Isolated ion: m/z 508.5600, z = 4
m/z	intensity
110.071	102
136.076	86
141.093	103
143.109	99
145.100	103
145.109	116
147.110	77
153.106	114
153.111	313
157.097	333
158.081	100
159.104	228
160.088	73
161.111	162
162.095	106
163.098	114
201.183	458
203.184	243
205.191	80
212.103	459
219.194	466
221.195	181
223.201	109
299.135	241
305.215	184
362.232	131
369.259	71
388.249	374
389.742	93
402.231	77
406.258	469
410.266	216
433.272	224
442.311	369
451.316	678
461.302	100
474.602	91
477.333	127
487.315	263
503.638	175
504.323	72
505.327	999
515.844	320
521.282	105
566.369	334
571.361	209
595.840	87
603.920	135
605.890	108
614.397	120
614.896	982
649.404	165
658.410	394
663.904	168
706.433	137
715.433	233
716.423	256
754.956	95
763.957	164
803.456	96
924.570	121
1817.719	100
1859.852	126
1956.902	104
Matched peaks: [(212.10, "int(PN)"), (299.14, "int(PNS)"), (305.22, "cleaved tag"), (406.26, "b1"), (410.27, "y5^3"), (442.31, "y2^2"), (451.32, "y1"), (477.33, "a2"), (487.32, "b2-H2O"), (505.33, "b2"), (515.84, "y3^2"), (566.37, "y4^2"), (605.89, "y5-H2O^2"), (614.90, "y5^2"), (649.40, "y6-H2O^2"), (658.41, "y6^2"), (706.43, "y7-H2O^2"), (715.43, "y7^2"), (716.42, "b4"), (754.96, "y8-H2O^2"), (763.96, "y8^2"), (803.46, "b5")]
Top candidate: (+304.21)-TVPNSPTFK(+304.21)K(+304.21) [high]
Molecular formula: C72[13C]21H155N22[15N]3O24; Error: -9.0 ppm; Backbone bonds with an ion: 9 of 9; Precursor neutral mass: 2030.211 Da; Stretches of unproven order: none

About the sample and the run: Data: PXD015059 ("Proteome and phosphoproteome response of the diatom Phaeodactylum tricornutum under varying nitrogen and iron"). Sample species: Phaeodactylum tricornutum. Sample conditions: material: cells; fraction: fraction 2. Spectra were acquired on LTQ Orbitrap Velos.